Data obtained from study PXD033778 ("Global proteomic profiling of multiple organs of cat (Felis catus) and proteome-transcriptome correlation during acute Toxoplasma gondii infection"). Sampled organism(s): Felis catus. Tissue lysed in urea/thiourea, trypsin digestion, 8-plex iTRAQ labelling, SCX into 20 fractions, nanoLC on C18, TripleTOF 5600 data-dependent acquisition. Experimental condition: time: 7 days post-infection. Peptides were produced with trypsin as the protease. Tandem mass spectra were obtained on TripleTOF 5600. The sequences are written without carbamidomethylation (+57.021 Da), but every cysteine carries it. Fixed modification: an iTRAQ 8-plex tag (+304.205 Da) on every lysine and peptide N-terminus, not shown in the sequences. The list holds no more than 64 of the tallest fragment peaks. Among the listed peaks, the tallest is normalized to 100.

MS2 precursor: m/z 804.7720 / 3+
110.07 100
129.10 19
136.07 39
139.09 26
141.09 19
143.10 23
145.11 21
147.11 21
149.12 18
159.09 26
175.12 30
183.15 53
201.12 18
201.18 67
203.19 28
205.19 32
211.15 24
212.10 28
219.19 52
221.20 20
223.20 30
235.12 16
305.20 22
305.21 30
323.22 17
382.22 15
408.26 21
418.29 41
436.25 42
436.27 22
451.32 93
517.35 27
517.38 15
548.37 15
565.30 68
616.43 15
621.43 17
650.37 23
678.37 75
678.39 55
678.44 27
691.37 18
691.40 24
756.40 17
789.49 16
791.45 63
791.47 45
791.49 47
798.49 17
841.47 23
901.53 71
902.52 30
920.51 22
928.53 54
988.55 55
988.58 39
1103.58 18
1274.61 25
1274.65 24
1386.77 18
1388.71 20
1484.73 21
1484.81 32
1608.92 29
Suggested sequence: MELLHPLGNDSPIAGFLQR, almost certain
Monoisotopic mass: 2411.2938 Da
Precursor mass error: +0.2 ppm
Explained intensity: 34%
Fragment ions:
| m/z | ion |
|---|---|
| 175.12 | y1 +R |
| 691.40 | y6 |
| 901.53 | y8 +PI |
| 988.55 | y9 +S |
| 1103.58 | y10 +D |
| 1274.65 | y12 +GN |
| 1484.81 | y14 +PL |
| 436.25 | b1 +M |
| 565.30 | b2 +E |
| 678.37 | b3 +L |
| 791.47 | b4 +L |
| 928.53 | b5 +H |
| 756.40 | b11 2+ |
| 408.26 | a1 |
| 650.37 | a3 |
| 110.07 | immonium H |